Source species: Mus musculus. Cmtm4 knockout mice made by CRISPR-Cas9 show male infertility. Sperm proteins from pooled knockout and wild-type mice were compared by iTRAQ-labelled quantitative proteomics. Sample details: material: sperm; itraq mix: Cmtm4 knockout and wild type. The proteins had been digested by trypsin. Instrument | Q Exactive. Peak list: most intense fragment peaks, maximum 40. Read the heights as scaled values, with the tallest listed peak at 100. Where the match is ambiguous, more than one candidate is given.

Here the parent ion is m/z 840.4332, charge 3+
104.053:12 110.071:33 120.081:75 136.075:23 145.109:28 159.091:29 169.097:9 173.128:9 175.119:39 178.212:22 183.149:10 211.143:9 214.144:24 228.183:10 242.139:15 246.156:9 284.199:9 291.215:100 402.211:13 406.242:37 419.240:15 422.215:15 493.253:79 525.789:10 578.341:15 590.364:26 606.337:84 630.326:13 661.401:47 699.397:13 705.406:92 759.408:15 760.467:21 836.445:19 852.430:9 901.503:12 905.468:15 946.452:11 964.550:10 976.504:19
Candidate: [iTRAQ4plex]-YNALVMSAFNNDAGFVAALDK[iTRAQ4plex]
P(correct): 99%
Runners-up: none found
Mods: an iTRAQ 4-plex tag on the N-terminus and an iTRAQ 4-plex tag on K21
Calculated mass: 2518.2770 Da
Precursor error: +0.3 ppm
Intensity explained: 69%
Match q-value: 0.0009
Species: Mus musculus
Residues the ladder does not order: Y1-N2, S7-A13, G14-F15, A18-L19
Annotation:
ion	m/z
y1 +K[iTRAQ4plex]	291.215
y2 +D	406.242
y4 +AL	590.364
y5 +A	661.401
y6 +V	760.467
y8 +GF	964.550
b2 +[iTRAQ4plex]-YN	422.215
b3 +A	493.253
b4 +L	606.337
b5 +V	705.406
b6 +M	836.445
b7-H2O	905.468
b8-H2O	976.504
a4	578.341
int(ALV)	284.199
Imm-M	104.053
Imm-F	120.081
Imm-Y	136.075
cleaved tag	145.109